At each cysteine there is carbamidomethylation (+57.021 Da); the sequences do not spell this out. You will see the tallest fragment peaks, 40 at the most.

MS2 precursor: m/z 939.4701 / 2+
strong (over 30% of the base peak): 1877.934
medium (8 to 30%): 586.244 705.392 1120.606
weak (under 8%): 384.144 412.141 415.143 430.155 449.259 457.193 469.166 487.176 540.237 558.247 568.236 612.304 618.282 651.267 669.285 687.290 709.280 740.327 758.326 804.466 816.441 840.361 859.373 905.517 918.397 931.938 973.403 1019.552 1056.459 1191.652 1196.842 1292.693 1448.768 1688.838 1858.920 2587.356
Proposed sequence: EGGADGVTATNTVSGLMGLK (prob. 0.90)
Modified residues: none; Bonds covered: 9 of 19; From protein: Dihydropyrimidine dehydrogenase [NADP(+)] (Dpyd, Q8CHR6); Observed mass: 1876.926 Da
Labelled peaks:
y7: 705.392
y11: 1120.606
b7: 586.244
y13: 1292.693
b7-H2O: 568.236
b8-H2O: 669.285
b5: 430.155
b8: 687.290
b10: 859.373
b5-H2O: 412.141
b9-H2O: 740.327
a7: 558.247
y9: 905.517
y8: 804.466
b6: 487.176
y12: 1191.652
y10: 1019.552
b6-H2O: 469.166
b12-H2O: 1056.459
y15: 1448.768
b9: 758.326

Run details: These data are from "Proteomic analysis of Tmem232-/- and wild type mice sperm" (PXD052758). The sample originates from Mus musculus. The study asks how loss of the transmembrane protein TMEM232 causes immotile, malformed sperm and male infertility in mice. Sperm from caudal epididymides of three Tmem232 knockout and three wild-type adult mice were compared by TMT-labelled quantitative proteomics. Sample conditions: material: sperm from caudal epididymis; time: 8 weeks old; multiplexed genotypes: Tmem232 knockout and wild type. The protein sample was treated with trypsin for digestion. The mass spectrometer was timsTOF Pro. Note that fragments of known charge are reported as if singly charged.